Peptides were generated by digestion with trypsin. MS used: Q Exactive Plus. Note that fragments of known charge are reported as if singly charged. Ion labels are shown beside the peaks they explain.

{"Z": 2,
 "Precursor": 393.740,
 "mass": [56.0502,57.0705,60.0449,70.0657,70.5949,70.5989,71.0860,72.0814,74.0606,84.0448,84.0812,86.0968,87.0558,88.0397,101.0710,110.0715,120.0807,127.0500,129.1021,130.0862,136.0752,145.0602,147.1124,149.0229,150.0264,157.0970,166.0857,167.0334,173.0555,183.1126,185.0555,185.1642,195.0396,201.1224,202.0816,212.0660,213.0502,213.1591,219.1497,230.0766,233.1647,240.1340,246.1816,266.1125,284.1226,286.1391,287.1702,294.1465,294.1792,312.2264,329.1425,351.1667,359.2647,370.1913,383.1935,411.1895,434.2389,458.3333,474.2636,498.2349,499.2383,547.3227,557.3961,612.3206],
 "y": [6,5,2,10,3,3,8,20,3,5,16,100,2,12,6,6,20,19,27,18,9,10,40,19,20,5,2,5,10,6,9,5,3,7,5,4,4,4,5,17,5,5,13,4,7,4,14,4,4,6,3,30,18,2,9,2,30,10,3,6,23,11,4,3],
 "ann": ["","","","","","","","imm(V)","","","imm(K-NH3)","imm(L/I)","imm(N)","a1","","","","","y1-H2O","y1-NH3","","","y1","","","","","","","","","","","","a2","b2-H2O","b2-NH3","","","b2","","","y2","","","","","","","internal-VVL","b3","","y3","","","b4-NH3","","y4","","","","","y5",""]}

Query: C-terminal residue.
K, that is, lysine.

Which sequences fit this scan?
DNVVLVK - firm

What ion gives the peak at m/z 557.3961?
The ion at m/z 557.3961 is y5, corresponding to the last 5 residues (VVLVK), charge 1+.